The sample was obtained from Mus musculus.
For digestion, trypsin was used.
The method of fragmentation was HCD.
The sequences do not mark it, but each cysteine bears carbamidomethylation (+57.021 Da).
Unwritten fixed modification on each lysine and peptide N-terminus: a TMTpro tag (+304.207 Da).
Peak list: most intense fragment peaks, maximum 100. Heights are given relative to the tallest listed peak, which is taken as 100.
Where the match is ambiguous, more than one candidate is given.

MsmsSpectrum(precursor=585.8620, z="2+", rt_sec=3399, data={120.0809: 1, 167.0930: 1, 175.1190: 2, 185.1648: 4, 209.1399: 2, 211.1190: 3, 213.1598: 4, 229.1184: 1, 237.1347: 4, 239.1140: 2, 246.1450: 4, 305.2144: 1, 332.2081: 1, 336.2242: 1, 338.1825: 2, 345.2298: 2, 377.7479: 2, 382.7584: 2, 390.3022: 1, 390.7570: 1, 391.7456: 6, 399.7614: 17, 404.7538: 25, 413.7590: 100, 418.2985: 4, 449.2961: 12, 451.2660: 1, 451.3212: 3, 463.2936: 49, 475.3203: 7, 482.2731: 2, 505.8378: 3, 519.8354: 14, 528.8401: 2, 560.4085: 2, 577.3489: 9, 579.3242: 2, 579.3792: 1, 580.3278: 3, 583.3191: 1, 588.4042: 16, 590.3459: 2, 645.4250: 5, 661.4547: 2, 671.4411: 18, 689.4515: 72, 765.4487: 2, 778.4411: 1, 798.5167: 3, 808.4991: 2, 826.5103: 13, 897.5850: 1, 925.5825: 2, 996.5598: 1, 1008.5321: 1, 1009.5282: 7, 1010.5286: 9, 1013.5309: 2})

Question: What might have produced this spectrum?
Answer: LGITHVLN [almost certain, 99%]

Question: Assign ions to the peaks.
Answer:
| m/z | ion |
|---|---|
| 246.1450 | y2 +LN |
| 482.2731 | y4 +HV |
| 583.3191 | y5 +T |
| 418.2985 | b1 +L |
| 475.3203 | b2 +G |
| 588.4042 | b3 +I |
| 689.4515 | b4 +T |
| 826.5103 | b5 +H |
| 413.7590 | b5++ |
| 925.5825 | b6 +V |
| 463.2936 | b6++ |
| 519.8354 | b7++ +L |
| 229.1184 | y2-NH3 |
| 671.4411 | b4-H2O |
| 808.4991 | b5-H2O |
| 404.7538 | b5-H2O++ |
| 390.3022 | a1 |
| 560.4085 | a3 |
| 661.4547 | a4 |
| 798.5167 | a5 |
| 897.5850 | a6 |
| 577.3489 | p-NH3++ |
| 185.1648 | internal-VL-CO |
| 209.1399 | internal-HV-CO |
| 211.1190 | internal-TH-CO |
| 213.1598 | internal-VL |
| 237.1347 | internal-HV |
| 239.1140 | internal-TH |
| 338.1825 | internal-THV |
| 451.2660 | internal-ITHV |
| 305.2144 | whole tag |

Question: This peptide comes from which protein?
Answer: Dual specificity protein phosphatase 3 (Dusp3, Q9D7X3), residues 54 to 61 (shared; other genes: 2).

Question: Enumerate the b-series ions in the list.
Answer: b1, b2, b3, b4, b5, b6 and b7.

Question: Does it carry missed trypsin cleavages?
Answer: No, none.